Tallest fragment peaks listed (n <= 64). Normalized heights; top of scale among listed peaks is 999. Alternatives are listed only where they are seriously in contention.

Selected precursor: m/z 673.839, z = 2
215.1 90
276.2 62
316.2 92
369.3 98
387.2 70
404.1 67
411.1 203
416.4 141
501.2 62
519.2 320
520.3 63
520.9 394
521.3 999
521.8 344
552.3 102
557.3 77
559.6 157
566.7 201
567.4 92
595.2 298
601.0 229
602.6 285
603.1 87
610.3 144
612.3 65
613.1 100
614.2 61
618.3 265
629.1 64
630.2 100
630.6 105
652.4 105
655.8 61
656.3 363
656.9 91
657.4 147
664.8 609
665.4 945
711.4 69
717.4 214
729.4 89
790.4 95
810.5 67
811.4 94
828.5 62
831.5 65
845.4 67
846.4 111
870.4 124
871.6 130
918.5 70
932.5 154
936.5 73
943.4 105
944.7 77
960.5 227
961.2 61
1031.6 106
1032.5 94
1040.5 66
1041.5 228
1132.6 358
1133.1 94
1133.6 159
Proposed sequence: TLTANEVVDQEK
Probability: 99%
Modified residues: none
Elemental formula: C56H95N15O23
Monoisotopic mass: 1345.6725 Da
Backbone bonds with an ion: 9 of 11
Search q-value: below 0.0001
Protein's organism: Prymnesium parvum
Order not fixed by the main ion series: T1-L2, E11-K12
What each peak is:
276.2 → y2
404.1 → y3
519.2 → y4
618.3 → y5
717.4 → y6
846.4 → y7
960.5 → y8
1031.6 → y9
1132.6 → y10
566.7 → y10^2
215.1 → b2
316.2 → b3
630.2 → b6
729.4 → b7
828.5 → b8
943.4 → b9
369.3 → b4-H2O
612.3 → b6-H2O
711.4 → b7-H2O
810.5 → b8-H2O
811.4 → b8-NH3
664.8 → precursor-H2O^2
520.3 → y4+i

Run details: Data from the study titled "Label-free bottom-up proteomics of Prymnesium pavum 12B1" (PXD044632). Taxon: Prymnesium parvum. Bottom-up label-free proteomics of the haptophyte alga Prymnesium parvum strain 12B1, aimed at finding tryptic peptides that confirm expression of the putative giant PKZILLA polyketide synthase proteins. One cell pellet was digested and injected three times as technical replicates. Conditions of this sample: strain: 12B1; material: lyophilized cell pellet; extract: tryptic peptides (urea/SDS lysate). Proteolysis was carried out with trypsin. The fragmentation method was CID, and the measurements were made on Orbitrap Fusion. Fragment m/z values are accurate only to about 0.5.